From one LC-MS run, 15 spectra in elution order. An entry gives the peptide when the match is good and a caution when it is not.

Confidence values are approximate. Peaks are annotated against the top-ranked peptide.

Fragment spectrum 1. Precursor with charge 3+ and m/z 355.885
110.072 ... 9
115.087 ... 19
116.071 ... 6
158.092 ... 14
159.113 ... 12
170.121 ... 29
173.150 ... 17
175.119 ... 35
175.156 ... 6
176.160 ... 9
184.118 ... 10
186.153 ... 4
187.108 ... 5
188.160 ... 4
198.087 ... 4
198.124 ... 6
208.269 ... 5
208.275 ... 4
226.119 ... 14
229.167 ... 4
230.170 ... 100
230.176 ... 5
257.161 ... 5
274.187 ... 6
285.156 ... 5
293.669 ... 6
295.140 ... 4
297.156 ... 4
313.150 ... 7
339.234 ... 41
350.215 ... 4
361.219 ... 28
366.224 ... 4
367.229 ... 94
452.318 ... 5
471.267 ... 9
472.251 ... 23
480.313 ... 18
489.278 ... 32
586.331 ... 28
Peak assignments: y1 at 175.119; y2 at 274.187; y3 at 361.219; y4 at 489.278; y5 at 586.331; y5^2 at 293.669; y6^2 at 350.215; b1 at 367.229; b1^2 at 184.118; b2 at 480.313; y1-NH3 at 158.092; y2-NH3 at 257.161; y4-H2O at 471.267; y4-NH3 at 472.251; y5-NH3^2 at 285.156; a1 at 339.234; a2 at 452.318; internal-SV-CO at 159.113; internal-SV at 187.108; internal-PQ-CO at 198.124; internal-PQ at 226.119; internal-PQS-H2O at 295.140; internal-PQS at 313.150; imm. H at 110.072; intact tag at 230.170
Peptide matches: {"(tmt)-HLPQSVR": "99%"}
Cleavages seen: 6 of 6
Source protein: Pre-mRNA-processing factor 6 (PRPF6, O94906)
Stretches of unproven order: none

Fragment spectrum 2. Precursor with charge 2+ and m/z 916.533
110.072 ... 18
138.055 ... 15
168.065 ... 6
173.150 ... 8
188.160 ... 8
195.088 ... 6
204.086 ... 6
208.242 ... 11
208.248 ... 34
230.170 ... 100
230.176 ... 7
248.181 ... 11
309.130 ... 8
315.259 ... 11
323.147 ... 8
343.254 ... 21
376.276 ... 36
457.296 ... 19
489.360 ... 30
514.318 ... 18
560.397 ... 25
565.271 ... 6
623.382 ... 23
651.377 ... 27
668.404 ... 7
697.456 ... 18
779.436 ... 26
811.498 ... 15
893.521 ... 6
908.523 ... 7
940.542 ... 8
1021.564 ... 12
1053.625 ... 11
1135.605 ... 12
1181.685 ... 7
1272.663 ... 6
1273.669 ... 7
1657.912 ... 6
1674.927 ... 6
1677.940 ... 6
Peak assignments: y1 at 376.276; y2 at 489.360; y3 at 560.397; y4 at 697.456; y5 at 811.498; y6 at 940.542; y7 at 1053.625; y8 at 1181.685; b1 at 343.254; b2 at 457.296; b3 at 514.318; b4 at 651.377; b5 at 779.436; b7 at 1021.564; b8 at 1135.605; b9 at 1272.663; a1 at 315.259; a4 at 623.382; internal-GH at 195.088; internal-NGH at 309.130; internal-GHQ at 323.147; imm. H at 110.072; intact tag at 230.170; b9 isotope at 1273.669
Peptide matches: {"(tmt)-LNGHQLENHALK(tmt)": "99%"}
Cleavages seen: 11 of 11
Source protein: Insulin-like growth factor 2 mRNA-binding protein 1 (IGF2BP1, Q9NZI8)
Stretches of unproven order: none

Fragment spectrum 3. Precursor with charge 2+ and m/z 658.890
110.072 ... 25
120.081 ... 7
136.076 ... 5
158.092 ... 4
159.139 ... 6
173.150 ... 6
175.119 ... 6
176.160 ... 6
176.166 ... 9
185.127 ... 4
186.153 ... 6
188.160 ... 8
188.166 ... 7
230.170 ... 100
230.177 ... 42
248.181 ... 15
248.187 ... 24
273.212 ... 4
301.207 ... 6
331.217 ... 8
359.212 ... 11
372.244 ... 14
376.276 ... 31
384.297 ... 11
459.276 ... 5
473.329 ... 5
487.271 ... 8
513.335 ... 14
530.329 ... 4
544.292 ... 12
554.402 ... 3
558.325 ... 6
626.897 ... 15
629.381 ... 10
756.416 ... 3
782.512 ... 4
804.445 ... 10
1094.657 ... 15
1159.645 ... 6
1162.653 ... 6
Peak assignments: y1 at 376.276; y2 at 513.335; b1 at 359.212; b2 at 487.271; b3 at 544.292; b5 at 804.445; a1 at 331.217; a2 at 459.276; imm. H at 110.072; imm. F at 120.081; intact tag at 230.170
Peptide matches: {"(tmt)-EQGLFHK(tmt)": "95%"}
Cleavages seen: 5 of 6
Source protein: Intermembrane lipid transfer protein VPS13C (VPS13C, Q709C8)
Stretches of unproven order: L4-F5

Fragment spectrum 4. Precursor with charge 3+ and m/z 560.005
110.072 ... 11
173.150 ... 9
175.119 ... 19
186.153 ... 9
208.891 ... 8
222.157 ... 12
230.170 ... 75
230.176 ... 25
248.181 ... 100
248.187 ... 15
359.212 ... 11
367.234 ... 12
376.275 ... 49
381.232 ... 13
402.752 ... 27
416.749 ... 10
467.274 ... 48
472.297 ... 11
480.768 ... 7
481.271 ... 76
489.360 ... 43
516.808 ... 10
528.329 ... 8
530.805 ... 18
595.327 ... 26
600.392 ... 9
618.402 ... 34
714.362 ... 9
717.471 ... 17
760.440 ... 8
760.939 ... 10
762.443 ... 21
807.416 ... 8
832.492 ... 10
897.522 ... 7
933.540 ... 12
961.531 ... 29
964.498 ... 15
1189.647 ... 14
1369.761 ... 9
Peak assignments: y1 at 376.275; y2 at 489.360; y3 at 618.402; b1 at 359.212; b5^2 at 530.805; b6 at 1189.647; b6^2 at 595.327; y3-H2O at 600.392; intact tag at 230.170
Peptide matches: {"(tmt)-EK(tmt)QESELK(tmt)": "35%", "(tmt)-EK(tmt)QTDEIK(tmt)": "35%"}

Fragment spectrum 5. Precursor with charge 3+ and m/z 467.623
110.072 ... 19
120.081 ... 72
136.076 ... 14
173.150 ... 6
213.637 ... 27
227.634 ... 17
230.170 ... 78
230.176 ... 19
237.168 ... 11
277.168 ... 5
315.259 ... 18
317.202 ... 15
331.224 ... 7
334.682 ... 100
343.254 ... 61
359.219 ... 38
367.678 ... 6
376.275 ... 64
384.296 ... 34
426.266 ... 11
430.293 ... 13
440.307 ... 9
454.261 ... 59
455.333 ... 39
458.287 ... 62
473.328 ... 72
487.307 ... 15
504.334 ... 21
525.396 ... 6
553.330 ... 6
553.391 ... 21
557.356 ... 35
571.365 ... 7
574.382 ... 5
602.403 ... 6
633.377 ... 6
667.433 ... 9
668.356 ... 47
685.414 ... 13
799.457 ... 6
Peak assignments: y1 at 376.275; y2 at 504.334; y3 at 633.377; b1 at 343.254; b2 at 440.307; b3 at 553.391; b4 at 667.433; y2-NH3 at 487.307; a1 at 315.259; a3 at 525.396; intact tag at 230.170
Peptide matches: {"(tmt)-IPLNTEQK(tmt)": "99%"}
Cleavages seen: 7 of 7
Source protein: Nuclear pore complex protein Nup85 (NUP85, Q9BW27)
Stretches of unproven order: none

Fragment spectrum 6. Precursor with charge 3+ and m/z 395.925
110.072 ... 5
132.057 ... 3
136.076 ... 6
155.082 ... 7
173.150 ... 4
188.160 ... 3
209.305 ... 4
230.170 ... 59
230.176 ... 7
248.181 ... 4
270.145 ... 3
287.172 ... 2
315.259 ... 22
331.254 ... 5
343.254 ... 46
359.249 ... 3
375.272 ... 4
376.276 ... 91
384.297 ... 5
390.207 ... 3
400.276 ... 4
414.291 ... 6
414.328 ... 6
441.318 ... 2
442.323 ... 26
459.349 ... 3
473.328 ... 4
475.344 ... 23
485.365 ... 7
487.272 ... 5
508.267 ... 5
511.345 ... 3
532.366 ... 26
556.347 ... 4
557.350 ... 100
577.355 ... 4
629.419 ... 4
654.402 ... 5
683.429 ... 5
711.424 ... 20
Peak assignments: y1 at 376.276; y2 at 475.344; y3 at 532.366; y4 at 629.419; b1 at 343.254; b2 at 442.323; b3 at 557.350; b4 at 654.402; b5 at 711.424; y1-NH3 at 359.249; a1 at 315.259; a2 at 414.328; a5 at 683.429; internal-PG at 155.082; intact tag at 230.170
Peptide matches: {"(tmt)-LVDPGVK(tmt)": "99%"}
Cleavages seen: 6 of 6
Source protein: Signal recognition particle subunit SRP54 (SRP54, P61011)
Stretches of unproven order: none

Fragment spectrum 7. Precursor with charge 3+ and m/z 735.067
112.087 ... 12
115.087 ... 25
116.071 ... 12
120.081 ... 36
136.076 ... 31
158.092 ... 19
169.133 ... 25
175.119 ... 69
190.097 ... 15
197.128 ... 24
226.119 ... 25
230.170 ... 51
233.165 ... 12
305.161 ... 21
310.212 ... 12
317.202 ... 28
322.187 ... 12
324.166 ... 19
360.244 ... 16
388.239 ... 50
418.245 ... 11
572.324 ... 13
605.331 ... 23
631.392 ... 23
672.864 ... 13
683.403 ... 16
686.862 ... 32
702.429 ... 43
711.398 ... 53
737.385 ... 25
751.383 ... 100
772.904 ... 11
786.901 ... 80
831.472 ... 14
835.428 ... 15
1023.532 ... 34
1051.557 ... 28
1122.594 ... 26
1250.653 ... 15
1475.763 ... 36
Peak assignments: y1 at 175.119; y2 at 322.187; y5 at 631.392; y6 at 702.429; y7 at 831.472; y9 at 1051.557; y10 at 1122.594; y11 at 1250.653; y13 at 1475.763; b1 at 317.202; b2 at 388.239; b4 at 572.324; b10^2 at 605.331; b11^2 at 686.862; b12^2 at 751.383; b13^2 at 786.901; b14^2 at 835.428; y1-NH3 at 158.092; y2-NH3 at 305.161; y3-NH3 at 418.245; b5-NH3 at 711.398; a2 at 360.244; internal-PV-CO at 169.133; internal-PV at 197.128; internal-PQ at 226.119; internal-PVL at 310.212; imm. R-NH3 at 112.087; imm. F at 120.081; imm. Y at 136.076; intact tag at 230.170
Peptide matches: {"(tmt)-SAPSRPQQAGYEAPVLFR": "99%"}
Cleavages seen: 14 of 17
Source protein: Biogenesis of lysosome-related organelles complex 1 subunit 4 (BLOC1S4, Q9NUP1)
Stretches of unproven order: P3-S4, P6-Q7, V15-L16

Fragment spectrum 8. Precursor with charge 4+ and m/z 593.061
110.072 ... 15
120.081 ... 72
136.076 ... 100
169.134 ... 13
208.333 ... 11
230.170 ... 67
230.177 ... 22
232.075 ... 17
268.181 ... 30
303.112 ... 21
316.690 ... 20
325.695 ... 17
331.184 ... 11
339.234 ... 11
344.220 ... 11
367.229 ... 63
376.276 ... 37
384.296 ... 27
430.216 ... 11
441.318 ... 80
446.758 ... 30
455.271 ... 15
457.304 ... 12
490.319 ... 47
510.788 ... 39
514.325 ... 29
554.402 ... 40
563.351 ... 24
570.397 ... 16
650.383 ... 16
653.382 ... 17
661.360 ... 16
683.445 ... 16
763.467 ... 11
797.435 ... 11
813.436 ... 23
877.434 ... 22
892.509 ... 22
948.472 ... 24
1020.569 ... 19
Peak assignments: y1 at 376.276; y2 at 490.319; y3 at 653.382; y5 at 797.435; b1 at 367.229; b3 at 563.351; b4 at 650.383; b4^2 at 325.695; b5 at 763.467; b6 at 892.509; b6^2 at 446.758; b7 at 1020.569; b7^2 at 510.788; b4-H2O^2 at 316.690; a1 at 339.234; imm. H at 110.072; imm. Y at 136.076; intact tag at 230.170
Peptide matches: {"(tmt)-HPVSLEQYLM(ox)EGSYNK(tmt)": "99%"}
Cleavages seen: 10 of 15
Source protein: 26S proteasome non-ATPase regulatory subunit 8 (PSMD8, P48556)
Stretches of unproven order: P2-V3, Y8-E11, G12-S13

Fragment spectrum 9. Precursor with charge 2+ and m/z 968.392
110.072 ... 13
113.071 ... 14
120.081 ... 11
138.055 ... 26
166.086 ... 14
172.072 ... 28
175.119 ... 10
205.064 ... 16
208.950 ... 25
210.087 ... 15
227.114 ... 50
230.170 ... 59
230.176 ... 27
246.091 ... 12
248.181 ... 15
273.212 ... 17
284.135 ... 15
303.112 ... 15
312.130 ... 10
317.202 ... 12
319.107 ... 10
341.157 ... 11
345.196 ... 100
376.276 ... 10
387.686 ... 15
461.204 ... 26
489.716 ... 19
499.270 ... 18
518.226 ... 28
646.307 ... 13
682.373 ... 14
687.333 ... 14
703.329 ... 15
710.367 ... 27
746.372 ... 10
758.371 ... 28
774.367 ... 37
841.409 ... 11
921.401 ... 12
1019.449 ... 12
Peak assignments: y1 at 166.086; b1 at 345.196; b3 at 499.270; b4 at 646.307; b5 at 703.329; b6 at 774.367; b7 at 921.401; b6-CH4SO at 710.367; a1 at 317.202; a6 at 746.372; internal-GGG at 172.072; internal-GGM at 246.091; internal-GGMG at 303.112; imm. F at 120.081; intact tag at 230.170
Peptide matches: {"(tmt)-DPGM(ox)GAM(ox)GGMGGGMGGGMF": "85%"}
Cleavages seen: 7 of 18
Source protein: 60 kDa heat shock protein, mitochondrial (HSPD1, P10809)
Stretches of unproven order: P2-G3, G8-M18

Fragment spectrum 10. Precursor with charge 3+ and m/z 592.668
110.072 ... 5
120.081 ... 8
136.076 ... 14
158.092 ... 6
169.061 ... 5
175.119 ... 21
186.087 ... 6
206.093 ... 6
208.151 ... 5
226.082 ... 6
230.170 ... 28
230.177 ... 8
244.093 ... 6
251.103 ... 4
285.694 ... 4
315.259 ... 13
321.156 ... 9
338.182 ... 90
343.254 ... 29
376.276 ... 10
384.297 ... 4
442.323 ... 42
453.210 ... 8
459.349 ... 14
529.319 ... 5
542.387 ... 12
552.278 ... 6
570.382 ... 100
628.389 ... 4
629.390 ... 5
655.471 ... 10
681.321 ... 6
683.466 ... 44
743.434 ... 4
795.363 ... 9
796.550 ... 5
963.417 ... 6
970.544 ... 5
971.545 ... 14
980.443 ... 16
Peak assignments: y1 at 175.119; y2 at 338.182; y3 at 453.210; y4 at 552.278; y5 at 681.321; y6 at 795.363; y8 at 980.443; b1 at 343.254; b2 at 442.323; b3 at 570.382; b4 at 683.466; b5 at 796.550; y1-NH3 at 158.092; y2-NH3 at 321.156; y8-NH3 at 963.417; a1 at 315.259; a3 at 542.387; a4 at 655.471; internal-GQ at 186.087; internal-NE-H2O at 226.082; internal-NE at 244.093; imm. Y at 136.076; intact tag at 230.170
Peptide matches: {"(tmt)-IVQLLGQNEVDYR": "99%"}
Cleavages seen: 11 of 12
Source protein: Uridine-cytidine kinase 2 (UCK2, Q9BZX2)
Stretches of unproven order: G6-Q7

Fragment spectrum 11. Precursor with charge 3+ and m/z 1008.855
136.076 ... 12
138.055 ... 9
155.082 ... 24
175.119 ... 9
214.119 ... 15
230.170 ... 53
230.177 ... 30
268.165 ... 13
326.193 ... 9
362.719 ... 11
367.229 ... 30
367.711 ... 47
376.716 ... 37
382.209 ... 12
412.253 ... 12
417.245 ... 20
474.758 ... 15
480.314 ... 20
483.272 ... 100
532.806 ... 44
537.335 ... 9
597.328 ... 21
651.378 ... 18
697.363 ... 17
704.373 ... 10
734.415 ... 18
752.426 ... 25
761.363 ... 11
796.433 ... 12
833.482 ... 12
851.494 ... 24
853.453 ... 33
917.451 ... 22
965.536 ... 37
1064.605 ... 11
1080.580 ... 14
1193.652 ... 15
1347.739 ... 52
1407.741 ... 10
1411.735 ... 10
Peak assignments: y1 at 175.119; b1 at 367.229; b2 at 480.314; b3 at 537.335; b4 at 651.378; b4^2 at 326.193; b5 at 752.426; b5^2 at 376.716; b6 at 851.494; b7 at 965.536; b7^2 at 483.272; b8 at 1064.605; b8^2 at 532.806; b9 at 1193.652; b9^2 at 597.328; b11 at 1407.741; b11^2 at 704.373; y6-CH4SO at 761.363; y8-CH4SO at 917.451; y13-CH4SO at 1411.735; b5-H2O at 734.415; b5-H2O^2 at 367.711; b6-H2O at 833.482; b6-H2O^2 at 417.245; b7-NH3^2 at 474.758; internal-PG at 155.082; internal-VN at 214.119; internal-PGL at 268.165; internal-PGLN at 382.209; intact tag at 230.170
Peptide matches: {"(tmt)-HLGNTVNVEVDAAPGLNLGVIM(ox)NEM(ox)R": "90%"}
Cleavages seen: 11 of 25
Source protein: Keratin, type I cytoskeletal 20 (KRT20, P35900)
Stretches of unproven order: V10-D11, A12-M25

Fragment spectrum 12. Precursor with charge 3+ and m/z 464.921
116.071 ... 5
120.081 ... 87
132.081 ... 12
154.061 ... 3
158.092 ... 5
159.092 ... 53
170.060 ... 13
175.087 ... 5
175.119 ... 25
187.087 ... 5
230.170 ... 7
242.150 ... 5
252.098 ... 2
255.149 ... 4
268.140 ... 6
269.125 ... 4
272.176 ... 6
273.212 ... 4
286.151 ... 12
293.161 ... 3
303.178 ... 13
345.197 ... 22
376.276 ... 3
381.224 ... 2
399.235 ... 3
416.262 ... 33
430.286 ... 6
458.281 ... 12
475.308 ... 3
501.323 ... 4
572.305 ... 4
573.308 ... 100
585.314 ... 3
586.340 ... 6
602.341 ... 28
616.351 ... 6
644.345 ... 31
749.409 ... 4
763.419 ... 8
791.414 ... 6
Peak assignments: y1 at 175.119; y2 at 303.178; y3 at 416.262; y4 at 602.341; y5 at 749.409; b1 at 345.197; b2 at 458.281; b3 at 573.308; b4 at 644.345; b5 at 791.414; y1-NH3 at 158.092; y2-NH3 at 286.151; y3-NH3 at 399.235; y4-NH3 at 585.314; y4-NH3^2 at 293.161; a2 at 430.286; a4 at 616.351; a5 at 763.419; internal-LQ at 242.150; imm. F at 120.081; imm. W at 159.092; intact tag at 230.170
Peptide matches: {"(tmt)-DIDAFWLQR": "99%"}
Cleavages seen: 8 of 8
Source protein: U5 small nuclear ribonucleoprotein 200 kDa helicase (SNRNP200, O75643)
Stretches of unproven order: none

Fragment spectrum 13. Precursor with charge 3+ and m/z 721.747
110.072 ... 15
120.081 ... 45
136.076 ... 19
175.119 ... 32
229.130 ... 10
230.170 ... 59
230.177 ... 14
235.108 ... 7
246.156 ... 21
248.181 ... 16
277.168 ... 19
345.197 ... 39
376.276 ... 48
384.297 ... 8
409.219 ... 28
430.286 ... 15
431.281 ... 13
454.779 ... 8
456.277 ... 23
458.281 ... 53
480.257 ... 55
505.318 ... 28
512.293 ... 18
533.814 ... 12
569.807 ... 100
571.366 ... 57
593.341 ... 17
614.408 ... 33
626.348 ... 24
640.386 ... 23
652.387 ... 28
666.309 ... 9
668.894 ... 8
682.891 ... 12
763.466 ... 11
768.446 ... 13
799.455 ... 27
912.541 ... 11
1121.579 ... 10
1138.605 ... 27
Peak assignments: y1 at 376.276; y2 at 505.318; y3 at 652.387; y4 at 799.455; y5 at 912.541; b6^2 at 454.779; b7^2 at 512.293; b8 at 1138.605; b8^2 at 569.807; b9^2 at 626.348; b10^2 at 682.891; b2-NH3 at 456.277; b3-NH3^2 at 277.168; b5-NH3 at 763.466; b8-NH3 at 1121.579; internal-PPLQDD at 666.309; imm. F at 120.081; intact tag at 230.170
Peptide matches: {"(tmt)-SRPPLQDDLLFFEK(tmt)": "99%"}
Cleavages seen: 8 of 13
Source protein: Mitochondrial fission regulator 1 (MTFR1, Q15390)
Stretches of unproven order: S1-Q6

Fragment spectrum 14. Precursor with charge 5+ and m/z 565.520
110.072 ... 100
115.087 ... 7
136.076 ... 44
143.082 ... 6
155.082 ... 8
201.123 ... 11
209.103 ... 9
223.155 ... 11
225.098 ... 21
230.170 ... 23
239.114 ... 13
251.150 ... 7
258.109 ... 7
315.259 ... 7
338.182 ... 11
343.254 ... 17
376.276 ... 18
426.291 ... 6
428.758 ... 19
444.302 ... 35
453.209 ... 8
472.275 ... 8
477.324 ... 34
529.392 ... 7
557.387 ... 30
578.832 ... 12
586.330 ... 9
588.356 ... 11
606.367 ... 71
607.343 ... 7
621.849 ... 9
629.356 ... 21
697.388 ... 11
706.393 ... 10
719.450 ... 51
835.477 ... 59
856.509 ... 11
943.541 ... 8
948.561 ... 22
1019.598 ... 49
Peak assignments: y1 at 376.276; y2 at 477.324; y3 at 606.367; y4 at 719.450; y5 at 856.509; y5^2 at 428.758; y6 at 943.541; y6^2 at 472.275; y8^2 at 586.330; y9^2 at 621.849; b1 at 343.254; b2 at 444.302; b3 at 557.387; b5 at 835.477; b6 at 948.561; b7 at 1019.598; b8^2 at 578.832; b9^2 at 629.356; b11^2 at 706.393; y3-H2O at 588.356; b2-H2O at 426.291; b11-H2O^2 at 697.388; a1 at 315.259; a3 at 529.392; internal-AA-CO at 115.087; internal-AA at 143.082; internal-PG at 155.082; internal-LS at 201.123; internal-AH at 209.103; internal-HI-CO at 223.155; internal-SH at 225.098; internal-HT at 239.114; internal-HI at 251.150; internal-AAD at 258.109; internal-LSH at 338.182; internal-DLSH at 453.209; imm. H at 110.072; imm. Y at 136.076; intact tag at 230.170
Peptide matches: {"(tmt)-LTLYDIAHTPGVAADLSHIETK(tmt)": "99%"}
Cleavages seen: 17 of 21
Source protein: Malate dehydrogenase, mitochondrial (MDH2, P40926)
Stretches of unproven order: Y4-D5, P10-G11, V12-A13, D15-L16

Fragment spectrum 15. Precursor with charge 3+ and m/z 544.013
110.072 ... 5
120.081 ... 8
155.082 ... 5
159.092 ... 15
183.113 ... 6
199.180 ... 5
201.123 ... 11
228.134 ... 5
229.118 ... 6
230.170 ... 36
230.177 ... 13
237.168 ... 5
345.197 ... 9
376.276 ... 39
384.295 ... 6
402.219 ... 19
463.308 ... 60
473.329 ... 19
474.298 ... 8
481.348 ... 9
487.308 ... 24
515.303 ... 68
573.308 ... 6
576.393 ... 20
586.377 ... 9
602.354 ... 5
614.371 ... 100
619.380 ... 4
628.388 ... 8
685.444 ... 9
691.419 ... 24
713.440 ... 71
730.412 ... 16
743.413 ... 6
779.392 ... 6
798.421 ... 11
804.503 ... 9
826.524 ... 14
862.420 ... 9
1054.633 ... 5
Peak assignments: y1 at 376.276; y2 at 463.308; y3 at 576.393; y4 at 691.419; y5 at 804.503; b1 at 345.197; b2 at 402.219; b3 at 515.303; b4 at 614.371; b5 at 713.440; b6 at 826.524; b8 at 1054.633; a3 at 487.308; a4 at 586.377; a5 at 685.444; internal-IS-H2O at 183.113; internal-IS at 201.123; internal-ID at 229.118; intact tag at 230.170
Peptide matches: {"(tmt)-DGIVVIIDISK(tmt)": "99%"}
Cleavages seen: 10 of 10
Source protein: Gem-associated protein 5 (GEMIN5, Q8TEQ6)
Stretches of unproven order: none

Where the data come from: The specimen is from Homo sapiens. The sample: run type: fraction series; material: cells; fraction: 5. The peptides result from digestion with trypsin. Fragmentation was carried out by HCD, with Q Exactive HF as the instrument.